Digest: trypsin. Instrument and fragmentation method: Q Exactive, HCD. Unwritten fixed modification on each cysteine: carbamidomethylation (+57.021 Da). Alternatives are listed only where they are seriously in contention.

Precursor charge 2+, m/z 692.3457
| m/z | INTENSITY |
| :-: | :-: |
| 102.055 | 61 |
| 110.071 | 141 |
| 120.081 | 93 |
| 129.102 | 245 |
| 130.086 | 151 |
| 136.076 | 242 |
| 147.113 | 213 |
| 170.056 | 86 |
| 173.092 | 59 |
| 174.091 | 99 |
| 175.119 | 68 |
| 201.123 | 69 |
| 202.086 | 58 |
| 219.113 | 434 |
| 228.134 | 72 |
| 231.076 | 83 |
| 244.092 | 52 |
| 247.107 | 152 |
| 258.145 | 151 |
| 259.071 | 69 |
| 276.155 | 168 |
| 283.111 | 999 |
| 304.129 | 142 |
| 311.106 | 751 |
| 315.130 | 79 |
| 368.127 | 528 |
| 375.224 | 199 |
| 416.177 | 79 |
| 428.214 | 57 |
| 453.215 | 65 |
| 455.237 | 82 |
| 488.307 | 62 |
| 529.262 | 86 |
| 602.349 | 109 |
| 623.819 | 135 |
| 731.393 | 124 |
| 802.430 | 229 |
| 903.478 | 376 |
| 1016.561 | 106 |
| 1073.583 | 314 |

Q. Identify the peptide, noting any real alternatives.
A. M(+15.99)YGLTAENIVEK - firm

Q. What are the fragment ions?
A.
- imm. E, 102.055
- y(1)-H2O, 129.102
- y(1)-NH3, 130.086
- imm. Y, 136.076
- y(1), 147.113
- int TA, 173.092
- int NI, 228.134
- int EN, 244.092
- b(2)-CH4SO, 247.107
- y(2)-H2O, 258.145
- y(2), 276.155
- a(2), 283.111
- b(3)-CH4SO, 304.129
- b(2), 311.106
- int AEN, 315.130
- b(3), 368.127
- y(3), 375.224
- int TAEN, 416.177
- int AENI, 428.214
- y(4), 488.307
- y(5), 602.349
- y(6), 731.393
- y(7), 802.430
- y(8), 903.478
- y(9), 1016.561
- y(10), 1073.583

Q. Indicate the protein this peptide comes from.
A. Transketolase central region (Cthe_2705, A3DIX5, Acetivibrio thermocellus), residues 292 to 303.

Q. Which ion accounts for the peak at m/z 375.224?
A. m/z 375.224 represents y(3), namely the last 3 residues (VEK), charge 1+.

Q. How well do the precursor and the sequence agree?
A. Calculated m/z 692.3449 implies an error of +1.2 ppm.